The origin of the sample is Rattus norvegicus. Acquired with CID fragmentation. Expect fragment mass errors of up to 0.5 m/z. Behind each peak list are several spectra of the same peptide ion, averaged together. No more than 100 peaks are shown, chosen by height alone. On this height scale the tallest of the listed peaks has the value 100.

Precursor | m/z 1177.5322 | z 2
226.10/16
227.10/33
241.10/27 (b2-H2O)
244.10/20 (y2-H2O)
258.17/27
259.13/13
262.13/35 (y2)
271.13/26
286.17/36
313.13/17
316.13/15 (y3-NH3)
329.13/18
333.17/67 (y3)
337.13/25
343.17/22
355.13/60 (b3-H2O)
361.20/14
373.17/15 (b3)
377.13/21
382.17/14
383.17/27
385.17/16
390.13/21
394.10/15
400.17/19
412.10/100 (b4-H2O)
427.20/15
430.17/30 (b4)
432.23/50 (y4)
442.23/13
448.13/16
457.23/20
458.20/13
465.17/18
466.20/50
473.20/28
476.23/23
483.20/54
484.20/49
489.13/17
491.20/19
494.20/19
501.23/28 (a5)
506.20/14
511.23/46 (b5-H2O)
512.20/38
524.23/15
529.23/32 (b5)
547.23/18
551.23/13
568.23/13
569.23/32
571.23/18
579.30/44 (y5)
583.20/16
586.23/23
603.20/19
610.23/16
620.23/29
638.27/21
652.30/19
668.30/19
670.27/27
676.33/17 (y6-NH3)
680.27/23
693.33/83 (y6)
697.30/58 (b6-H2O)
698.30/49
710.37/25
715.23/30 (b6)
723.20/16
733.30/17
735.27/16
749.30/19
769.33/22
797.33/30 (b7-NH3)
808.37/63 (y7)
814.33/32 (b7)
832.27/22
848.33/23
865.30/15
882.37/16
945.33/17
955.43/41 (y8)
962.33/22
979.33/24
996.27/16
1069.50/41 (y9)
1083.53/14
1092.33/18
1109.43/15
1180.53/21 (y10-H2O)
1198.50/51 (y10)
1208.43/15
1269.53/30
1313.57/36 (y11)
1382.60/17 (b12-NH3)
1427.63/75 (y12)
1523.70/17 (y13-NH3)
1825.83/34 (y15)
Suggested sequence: EENGVWVLNDENFDNFVADK
Probability: 99%
Chemical formula: C104H148N26O37
Monoisotopic mass: 2353.0499 Da
Intensity explained: 44%
Bond coverage: 16 of 19
From protein: Protein disulfide-isomerase A4 (Pdia4, P38659)
Organism: Rattus norvegicus
Order not shown by the fragments: E1-N3, D19-K20